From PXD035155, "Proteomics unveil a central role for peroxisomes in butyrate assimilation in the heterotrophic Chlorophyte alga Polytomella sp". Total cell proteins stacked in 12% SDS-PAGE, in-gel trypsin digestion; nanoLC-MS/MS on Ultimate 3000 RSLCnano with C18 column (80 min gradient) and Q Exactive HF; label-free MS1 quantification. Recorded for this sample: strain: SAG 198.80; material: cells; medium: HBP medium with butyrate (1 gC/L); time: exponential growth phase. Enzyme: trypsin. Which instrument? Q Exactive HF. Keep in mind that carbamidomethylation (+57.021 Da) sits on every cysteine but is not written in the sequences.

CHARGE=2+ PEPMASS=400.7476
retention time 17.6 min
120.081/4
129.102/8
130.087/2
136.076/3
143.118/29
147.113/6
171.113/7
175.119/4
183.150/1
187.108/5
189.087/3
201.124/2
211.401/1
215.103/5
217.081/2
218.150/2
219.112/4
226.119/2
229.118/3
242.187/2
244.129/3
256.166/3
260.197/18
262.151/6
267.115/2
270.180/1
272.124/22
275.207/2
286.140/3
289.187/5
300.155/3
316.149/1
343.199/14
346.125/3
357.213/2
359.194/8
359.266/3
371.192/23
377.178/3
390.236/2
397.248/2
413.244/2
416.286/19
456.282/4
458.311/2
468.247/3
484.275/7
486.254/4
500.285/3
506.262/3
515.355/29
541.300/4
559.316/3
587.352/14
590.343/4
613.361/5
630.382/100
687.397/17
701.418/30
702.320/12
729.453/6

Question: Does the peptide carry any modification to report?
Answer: No, none.

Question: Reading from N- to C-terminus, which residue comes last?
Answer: Lysine, K.

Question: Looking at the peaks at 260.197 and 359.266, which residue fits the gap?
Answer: The gap comes to 99.069. The residue that fits is valine (V), residue mass 99.068.

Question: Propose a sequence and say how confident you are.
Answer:
- AVDVGVLK: secure

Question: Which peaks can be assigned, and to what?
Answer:
mz,ion
129.102,y1-H2O
130.087,y1-NH3
143.118,a2
147.113,y1
171.113,b2
187.108,internal-VD-CO
215.103,internal-VD
242.187,y2-H2O
256.166,internal-VGV
260.197,y2
270.180,internal-GVL
272.124,internal-DVG
286.140,b3
359.266,y3
371.192,internal-VDVG
416.286,y4
515.355,y5
541.300,b6
613.361,y6-NH3
630.382,y6
729.453,y7

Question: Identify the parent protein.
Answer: Glutamine amidotransferase type-2 domain-containing protein (PPAR00522_LOCUS19650, A0A7S0VRE8, Polytomella parva), residues 823 to 830 (shared; other genes: 2).

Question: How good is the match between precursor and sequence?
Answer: m/z calculated: 400.7475. Resulting error: +0.4 ppm.